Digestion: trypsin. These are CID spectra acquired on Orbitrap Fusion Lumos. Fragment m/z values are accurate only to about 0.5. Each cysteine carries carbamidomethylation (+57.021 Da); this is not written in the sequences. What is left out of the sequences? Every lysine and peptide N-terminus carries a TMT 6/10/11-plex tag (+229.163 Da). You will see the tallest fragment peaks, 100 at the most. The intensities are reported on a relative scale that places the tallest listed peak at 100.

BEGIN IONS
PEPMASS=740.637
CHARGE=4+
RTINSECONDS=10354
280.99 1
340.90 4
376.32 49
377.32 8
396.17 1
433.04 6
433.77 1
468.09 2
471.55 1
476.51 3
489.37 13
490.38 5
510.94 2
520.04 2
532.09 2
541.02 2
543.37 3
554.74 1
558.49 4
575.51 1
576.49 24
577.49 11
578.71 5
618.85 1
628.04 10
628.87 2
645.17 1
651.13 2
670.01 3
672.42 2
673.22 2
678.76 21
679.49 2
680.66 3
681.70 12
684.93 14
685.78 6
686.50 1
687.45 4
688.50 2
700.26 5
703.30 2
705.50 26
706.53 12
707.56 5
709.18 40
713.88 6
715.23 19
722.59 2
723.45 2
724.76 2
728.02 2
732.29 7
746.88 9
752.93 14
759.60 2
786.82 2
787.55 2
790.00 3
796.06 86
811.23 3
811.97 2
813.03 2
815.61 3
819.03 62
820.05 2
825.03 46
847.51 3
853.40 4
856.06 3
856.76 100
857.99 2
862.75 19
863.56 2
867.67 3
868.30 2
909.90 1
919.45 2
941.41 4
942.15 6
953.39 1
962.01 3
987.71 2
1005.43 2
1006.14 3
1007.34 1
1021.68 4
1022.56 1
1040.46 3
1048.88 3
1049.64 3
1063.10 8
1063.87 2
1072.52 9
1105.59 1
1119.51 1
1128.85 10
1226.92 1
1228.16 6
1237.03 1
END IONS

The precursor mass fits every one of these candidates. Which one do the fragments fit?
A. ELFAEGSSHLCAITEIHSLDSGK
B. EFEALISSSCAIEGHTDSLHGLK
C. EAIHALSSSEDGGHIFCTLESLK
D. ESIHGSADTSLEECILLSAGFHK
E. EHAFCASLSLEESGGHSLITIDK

C; EAIHALSSSEDGGHIFCTLESLK. Per candidate, the matched b and y ions number 12 for A, 9 for B, 25 for C, 7 for D and 8 for E.

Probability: 99%
Ions assigned: 376.32 (y1), 377.32 (y1 13C), 489.37 (y2), 490.38 (y2 13C), 543.37 (b3), 558.49 (y3-H2O), 576.49 (y3), 577.49 (y3 13C), 628.04 (b10 2+ or b16 3+), 687.45 (y4-H2O), 705.50 (y4), 706.53 (y4 13C), 713.88 (b12 2+), 796.06 (y12 2+), 811.23 (b14 2+), 853.40 (y13 2+), 867.67 (b15 2+)